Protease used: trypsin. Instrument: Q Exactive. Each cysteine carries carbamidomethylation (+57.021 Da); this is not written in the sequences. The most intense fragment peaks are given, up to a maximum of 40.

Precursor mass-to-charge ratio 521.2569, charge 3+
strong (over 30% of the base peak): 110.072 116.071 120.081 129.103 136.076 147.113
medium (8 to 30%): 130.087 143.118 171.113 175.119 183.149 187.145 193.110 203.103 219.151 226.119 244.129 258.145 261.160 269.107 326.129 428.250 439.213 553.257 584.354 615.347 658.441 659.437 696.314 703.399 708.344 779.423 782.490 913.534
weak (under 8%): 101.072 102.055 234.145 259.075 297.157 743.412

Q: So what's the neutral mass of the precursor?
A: 1560.749 Da, the result of (m/z minus 1.00728) times 3.

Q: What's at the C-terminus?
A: That is lysine (K).

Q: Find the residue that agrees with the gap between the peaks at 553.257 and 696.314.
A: With a residue mass of 143.058, glutamate (E) with methylation matches the gap of 143.057.

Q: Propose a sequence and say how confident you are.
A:
  HMGLNE[Methyl]YADKIEK - probable

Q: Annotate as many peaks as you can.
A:
y1 147.113
y6 703.399
b2 269.107
b3 326.129
b4 439.213
b5 553.257
b6 696.314
y1-H2O 129.103
y1-NH3 130.087
y2-H2O 258.145
internal-GL-CO 143.118
internal-GL 171.113
internal-DK 244.129
internal-ADKI 428.250
Imm-E 102.055
Imm-H 110.072
Imm-Y 136.076

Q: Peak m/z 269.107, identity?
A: The ion observed at m/z 269.107 is b2. It represents the first 2 residues (HM), charge 1+.

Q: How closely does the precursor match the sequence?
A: The theoretical value, m/z 521.2608, yields a relative error of -7.5 ppm.

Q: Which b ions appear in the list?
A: b2, b3, b4, b5 and b6.

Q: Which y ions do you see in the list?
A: y1 and y6.